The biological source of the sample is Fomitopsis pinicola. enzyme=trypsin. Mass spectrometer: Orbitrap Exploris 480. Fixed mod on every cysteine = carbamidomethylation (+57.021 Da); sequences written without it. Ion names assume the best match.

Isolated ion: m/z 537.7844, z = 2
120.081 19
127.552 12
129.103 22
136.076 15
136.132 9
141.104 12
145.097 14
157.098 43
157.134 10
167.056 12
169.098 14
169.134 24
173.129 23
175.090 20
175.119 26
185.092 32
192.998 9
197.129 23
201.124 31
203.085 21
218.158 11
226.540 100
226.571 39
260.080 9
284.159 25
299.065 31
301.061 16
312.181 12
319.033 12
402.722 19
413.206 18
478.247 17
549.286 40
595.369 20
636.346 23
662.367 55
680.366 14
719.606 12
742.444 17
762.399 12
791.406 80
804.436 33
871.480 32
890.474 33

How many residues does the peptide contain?
10 residues.

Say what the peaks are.
a2 (157.098) | y1 (175.119) | b2 (185.092) | b3 (284.159) | b4 (413.206) | y4 (478.247) | y5 (549.286) | y6 (662.367) | b7-H2O (680.366) | y7 (791.406) | y8 (890.474)

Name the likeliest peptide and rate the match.
SPVELATAMR [firm, 99%]

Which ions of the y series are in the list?
y1, y4, y5, y6, y7 and y8.

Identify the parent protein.
Protein kinase domain-containing protein (FOMPIDRAFT_1049984, S8E4W1, Fomitopsis schrenkii), residues 491 to 500.

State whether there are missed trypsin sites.
No site was missed.